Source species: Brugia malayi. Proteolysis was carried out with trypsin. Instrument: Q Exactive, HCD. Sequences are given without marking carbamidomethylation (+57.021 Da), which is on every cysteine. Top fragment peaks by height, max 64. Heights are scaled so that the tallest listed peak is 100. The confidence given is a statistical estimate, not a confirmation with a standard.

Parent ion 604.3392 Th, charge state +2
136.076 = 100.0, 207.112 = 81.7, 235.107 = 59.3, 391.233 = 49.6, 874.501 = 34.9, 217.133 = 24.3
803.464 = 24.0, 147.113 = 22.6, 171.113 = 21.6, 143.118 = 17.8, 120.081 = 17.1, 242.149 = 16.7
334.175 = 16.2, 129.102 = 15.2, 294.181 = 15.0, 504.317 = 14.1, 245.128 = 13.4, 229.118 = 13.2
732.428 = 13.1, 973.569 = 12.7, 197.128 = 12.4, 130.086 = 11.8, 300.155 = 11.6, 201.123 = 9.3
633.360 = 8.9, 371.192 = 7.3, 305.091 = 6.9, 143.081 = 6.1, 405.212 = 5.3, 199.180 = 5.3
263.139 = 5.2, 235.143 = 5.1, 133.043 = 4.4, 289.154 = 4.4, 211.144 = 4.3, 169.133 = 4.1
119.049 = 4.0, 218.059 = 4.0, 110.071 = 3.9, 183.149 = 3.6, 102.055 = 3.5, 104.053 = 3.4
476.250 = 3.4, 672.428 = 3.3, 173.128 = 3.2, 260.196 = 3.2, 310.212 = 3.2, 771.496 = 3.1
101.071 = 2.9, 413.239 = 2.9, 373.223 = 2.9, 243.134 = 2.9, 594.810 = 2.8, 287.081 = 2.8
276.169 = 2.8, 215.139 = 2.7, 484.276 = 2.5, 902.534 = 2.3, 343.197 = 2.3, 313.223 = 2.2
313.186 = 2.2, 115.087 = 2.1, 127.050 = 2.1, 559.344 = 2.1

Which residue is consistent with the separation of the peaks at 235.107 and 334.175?
Difference 99.068, in line with valine (V) (residue mass 99.068).

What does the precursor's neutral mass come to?
1206.664 Da, i.e. (m/z − 1.00728) × 2.

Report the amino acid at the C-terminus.
K = lysine.

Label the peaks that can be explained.
immonium Y 136.076, a2 207.112, b2 235.107, y3 391.233, y8 874.501, PF-CO internal 217.133, y7 803.464, y1 147.113, VA internal 171.113, VA-CO internal 143.118, immonium F 120.081, VAA internal 242.149, b3 334.175, y1-H2O 129.102, y2 294.181, y4 504.317, PF internal 245.128, VE internal 229.118, y6 732.428, y9 973.569, y1-NH3 130.086, AVE internal 300.155, VE-CO internal 201.123, y5 633.360, AAVE internal 371.192, AA internal 143.081, b4 405.212, YV internal 263.139, YV-CO internal 235.143, LP internal 211.144, LP-CO internal 183.149, immonium E 102.055, b5 476.250, AVEL internal 413.239, y3-H2O 373.223, EL internal 243.134, y2-H2O 276.169, EL-CO internal 215.139, AA-CO internal 115.087

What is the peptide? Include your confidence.
AYVAAVELPFK
Certainty: almost certain, 99%

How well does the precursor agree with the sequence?
Theory gives m/z 604.3397; the error is then -0.8 ppm.

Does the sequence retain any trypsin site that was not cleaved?
No missed cleavages.

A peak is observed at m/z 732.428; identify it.
m/z 732.428 is due to y6, that is, the last 6 residues (VELPFK), charge 1+.

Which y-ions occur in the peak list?
y1, y2, y3, y4, y5, y6, y7, y8 and y9.